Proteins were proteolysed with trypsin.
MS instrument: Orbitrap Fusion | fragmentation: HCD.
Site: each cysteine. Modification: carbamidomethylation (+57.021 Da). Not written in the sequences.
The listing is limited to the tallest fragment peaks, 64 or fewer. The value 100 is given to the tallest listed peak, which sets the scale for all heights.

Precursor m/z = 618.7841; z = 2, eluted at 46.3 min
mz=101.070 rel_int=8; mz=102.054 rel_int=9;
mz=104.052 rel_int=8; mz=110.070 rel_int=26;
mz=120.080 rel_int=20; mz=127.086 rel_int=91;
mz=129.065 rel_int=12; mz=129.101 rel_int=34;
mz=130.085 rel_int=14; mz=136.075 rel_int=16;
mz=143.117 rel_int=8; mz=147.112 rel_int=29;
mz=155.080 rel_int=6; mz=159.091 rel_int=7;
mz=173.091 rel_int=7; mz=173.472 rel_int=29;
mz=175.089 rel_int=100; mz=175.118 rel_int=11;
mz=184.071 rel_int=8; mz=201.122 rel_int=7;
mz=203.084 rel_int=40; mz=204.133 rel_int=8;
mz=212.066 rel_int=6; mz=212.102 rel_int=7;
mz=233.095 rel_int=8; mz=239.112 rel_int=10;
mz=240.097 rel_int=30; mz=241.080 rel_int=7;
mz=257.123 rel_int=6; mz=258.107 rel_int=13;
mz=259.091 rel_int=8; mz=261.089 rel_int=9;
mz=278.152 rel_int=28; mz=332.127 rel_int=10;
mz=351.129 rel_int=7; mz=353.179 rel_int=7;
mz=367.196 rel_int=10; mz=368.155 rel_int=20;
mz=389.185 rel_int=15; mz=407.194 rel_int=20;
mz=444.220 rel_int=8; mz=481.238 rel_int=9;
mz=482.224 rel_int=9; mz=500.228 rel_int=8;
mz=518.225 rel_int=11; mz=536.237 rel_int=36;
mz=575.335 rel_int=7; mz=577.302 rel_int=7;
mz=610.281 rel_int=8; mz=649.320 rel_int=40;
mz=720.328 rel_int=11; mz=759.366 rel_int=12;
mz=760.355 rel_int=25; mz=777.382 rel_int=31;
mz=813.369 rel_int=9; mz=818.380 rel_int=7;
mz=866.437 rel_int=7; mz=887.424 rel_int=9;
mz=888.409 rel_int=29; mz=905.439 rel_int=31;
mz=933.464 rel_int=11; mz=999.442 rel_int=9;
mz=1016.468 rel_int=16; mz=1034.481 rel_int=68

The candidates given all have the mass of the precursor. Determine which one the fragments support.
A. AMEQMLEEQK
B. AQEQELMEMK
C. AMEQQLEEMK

Answer: C
Number of matched b and y ions: 6 for A, 3 for B and 10 for C.

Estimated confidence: high
Identified fragments:
147.112  y1
278.152  y2
407.194  y3
536.237  y4
649.320  y5
777.382  y6
905.439  y7
1034.481  y8
203.084  b2
332.127  b3
129.101  y1-H2O
130.085  y1-NH3
389.185  y3-H2O
518.225  y4-H2O
759.366  y6-H2O
760.355  y6-NH3
887.424  y7-H2O
888.409  y7-NH3
444.220  y7-H2O(2+)
1016.468  y8-H2O
175.089  a2
233.095  int ME-CO
240.097  int EQ-H2O
241.080  int EE-H2O
257.123  int QQ
258.107  int EQ
259.091  int EE
261.089  int ME
101.070  immonium Q
102.054  immonium E
104.052  immonium M